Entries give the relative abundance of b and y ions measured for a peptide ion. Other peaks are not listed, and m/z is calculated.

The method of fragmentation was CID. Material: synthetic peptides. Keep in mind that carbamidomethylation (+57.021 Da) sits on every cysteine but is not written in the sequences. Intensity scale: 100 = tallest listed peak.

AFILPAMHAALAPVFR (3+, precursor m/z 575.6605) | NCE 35
219.113 = 11 "b2"
259.658 = 2 "y4++"
332.197 = 15 "b3"
445.281 = 13 "b4"
491.285 = 1 "y9++"
512.276 = 7 "b10++"
518.309 = 12 "y4"
568.818 = 4 "b11++"
589.346 = 5 "y5"
604.336 = 17 "b12++"
640.850 = 90 "y12++"
697.392 = 55 "y13++"
702.430 = 6 "y6"
753.934 = 100 "y14++"
1023.544 = 1 "b10"

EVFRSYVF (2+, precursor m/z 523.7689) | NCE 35
166.086 = 76 "y1"
229.118 = 12 "b2"
265.155 = 32 "y2"
310.164 = 18 "b5++"
376.187 = 20 "b3"
391.695 = 58 "b6++"
409.713 = 36 "y6++"
428.218 = 6 "y3"
441.229 = 50 "b7++"
459.248 = 10 "y7++"
515.250 = 92 "y4"
532.288 = 6 "b4"
671.351 = 6 "y5"
782.383 = 22 "b6"
818.420 = 18 "y6"
881.452 = 100 "b7"

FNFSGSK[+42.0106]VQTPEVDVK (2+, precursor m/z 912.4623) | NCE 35
262.119 = 1 "b2"
361.208 = 12 "y3"
409.187 = 4 "b3"
460.277 = 6 "y4"
496.219 = 2 "b4"
553.241 = 3 "b5"
589.319 = 2 "y5"
640.273 = 2 "b6"
664.856 = 1 "y12++"
686.372 = 100 "y6"
708.372 = 3 "y13++"
781.907 = 27 "y14++"
787.420 = 55 "y7"
810.378 = 11 "b7"
838.928 = 3 "y15++"
839.410 = 2 "b15++"
1014.547 = 41 "y9"
1037.505 = 22 "b9"
1138.553 = 42 "b10"
1184.652 = 13 "y10"
1235.605 = 1 "b11"
1271.684 = 7 "y11"
1328.706 = 17 "y12"
1364.648 = 5 "b12"
1415.738 = 14 "y13"
1463.717 = 15 "b13"
1562.806 = 2 "y14"
1578.743 = 11 "b14"
1677.812 = 9 "b15"